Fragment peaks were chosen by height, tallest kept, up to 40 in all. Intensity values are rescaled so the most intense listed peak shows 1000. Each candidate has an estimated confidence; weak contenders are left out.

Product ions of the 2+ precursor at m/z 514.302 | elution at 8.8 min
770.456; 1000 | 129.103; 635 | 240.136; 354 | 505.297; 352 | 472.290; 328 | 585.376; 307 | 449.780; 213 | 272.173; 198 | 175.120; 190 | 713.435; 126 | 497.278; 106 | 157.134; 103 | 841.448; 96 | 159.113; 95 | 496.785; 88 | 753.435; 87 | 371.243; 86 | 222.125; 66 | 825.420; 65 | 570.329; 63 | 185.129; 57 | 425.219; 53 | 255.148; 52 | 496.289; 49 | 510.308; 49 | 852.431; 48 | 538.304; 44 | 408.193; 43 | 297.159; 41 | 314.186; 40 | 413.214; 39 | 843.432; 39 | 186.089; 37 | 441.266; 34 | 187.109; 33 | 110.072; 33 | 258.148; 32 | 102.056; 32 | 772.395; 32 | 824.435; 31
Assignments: y(7) at 770.456 | b(2)-H2O at 240.136 | precursor-H2O^2+ at 505.297 | y(4) at 472.290 | y(5) at 585.376 | y(8)^2+ at 449.780 | y(2) at 272.173 | y(1) at 175.120 | y(6) at 713.435 | y(7)-NH3 at 753.435 | y(3) at 371.243 | b(4)-H2O at 425.219 | y(2)-NH3 at 255.148 | b(5)-H2O at 538.304 | b(3)-H2O at 297.159 | internal-KGQ at 314.186 | internal-GQ at 186.089 | y(8)-NH3^2+ at 441.266 | b(2) at 258.148 | a(1) at 102.056
Possible peptides:
  EKGQLTVPR, probability 99%
Mods: none | Chemical formula: C44H78N14O14 | Intensity explained: 67% | Bonds covered: 8 of 8 | From protein: Probable transcriptional regulatory protein DEACI_2344 (DEACI_2344, A0A8S0XXE8) | Position in protein: 136-144 | Order not shown by the fragments: none

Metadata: organism=Acididesulfobacillus acetoxydans. Cells sonicated, proteins reduced, alkylated, captured by protein aggregation capture, trypsin digested, C8 cleanup; nanoLC EASY-nLC1000 C18 50 min gradient, Orbitrap Exploris 480 DDA, MaxQuant LFQ. Sample conditions: strain: DSM 29876; material: cells; medium: anoxic basal medium with glycerol and yeast extract; time: mid-exponential phase; treatment: nitrate as electron acceptor (20 mM nitrate). Protein cleavage by trypsin. Instrument = Orbitrap Exploris 480; fragmentation = HCD.